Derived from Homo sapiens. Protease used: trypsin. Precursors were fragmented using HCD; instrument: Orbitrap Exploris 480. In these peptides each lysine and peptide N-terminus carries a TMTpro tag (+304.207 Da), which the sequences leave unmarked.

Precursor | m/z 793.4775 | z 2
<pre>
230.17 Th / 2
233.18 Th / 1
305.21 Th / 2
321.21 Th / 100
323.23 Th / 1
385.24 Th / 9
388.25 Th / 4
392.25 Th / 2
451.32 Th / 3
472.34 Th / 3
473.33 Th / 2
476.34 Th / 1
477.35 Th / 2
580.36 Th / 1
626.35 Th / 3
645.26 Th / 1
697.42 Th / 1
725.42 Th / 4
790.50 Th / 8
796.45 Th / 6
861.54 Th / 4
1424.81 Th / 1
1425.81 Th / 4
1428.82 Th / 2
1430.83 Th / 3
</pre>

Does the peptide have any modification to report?
Modifications to report: none.

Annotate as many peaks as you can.
tag ion	305.21
b1	392.25
y1	451.32
y2	580.36
b3	626.35
a4	697.42
b4	725.42
y4	790.50
b5	796.45
y5	861.54

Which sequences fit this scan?
#1 SSFVAPLEK: 0.99

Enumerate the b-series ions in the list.
b1, b3, b4 and b5.

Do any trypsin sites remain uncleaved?
There are none.